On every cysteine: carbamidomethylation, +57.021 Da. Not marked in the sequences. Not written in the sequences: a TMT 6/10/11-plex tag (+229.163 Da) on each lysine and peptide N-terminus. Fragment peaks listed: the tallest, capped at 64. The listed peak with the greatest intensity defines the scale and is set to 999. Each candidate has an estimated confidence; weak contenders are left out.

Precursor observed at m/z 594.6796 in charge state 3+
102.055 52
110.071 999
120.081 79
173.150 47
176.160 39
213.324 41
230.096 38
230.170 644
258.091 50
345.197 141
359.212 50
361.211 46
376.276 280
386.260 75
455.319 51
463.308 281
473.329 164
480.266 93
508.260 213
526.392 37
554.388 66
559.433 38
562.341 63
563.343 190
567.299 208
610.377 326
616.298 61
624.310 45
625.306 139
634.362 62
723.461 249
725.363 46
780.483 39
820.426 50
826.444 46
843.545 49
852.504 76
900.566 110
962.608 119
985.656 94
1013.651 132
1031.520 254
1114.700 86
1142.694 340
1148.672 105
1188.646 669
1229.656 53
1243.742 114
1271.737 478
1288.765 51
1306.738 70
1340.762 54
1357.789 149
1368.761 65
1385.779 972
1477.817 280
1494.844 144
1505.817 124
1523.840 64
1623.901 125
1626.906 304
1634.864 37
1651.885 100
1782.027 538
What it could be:
#1 FIKDADEEK (90%)
Mods: only the fixed ones
Monoisotopic mass: 1781.0180 Da
Source protein: CAP-Gly domain-containing linker protein 1 (CLIP1, P30622)
Precursor neutral mass: 1781.017 Da
Residues whose order the peaks leave open: F1-D4, A5-D6
Annotation: [(230.170, "tag ion"), (1782.027, "precursor"), (376.276, "y1"), (962.608, "b4"), (1148.672, "b6"), (120.081, "imm(F)"), (634.362, "y3"), (102.055, "imm(E)"), (820.426, "y5")]

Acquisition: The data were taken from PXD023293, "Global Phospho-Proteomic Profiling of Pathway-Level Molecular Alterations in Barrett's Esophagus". The sample derives from Homo sapiens. Sample conditions: material: esophageal biopsy; multiplexed: Barrett's esophagus, paired adjacent normal and non-Barrett's control biopsies. Enzymatic digestion was performed using trypsin. The measurements were made on Q Exactive HF-X. Multiply charged fragments may be listed at their singly charged m/z, since the data were charge-deconvoluted.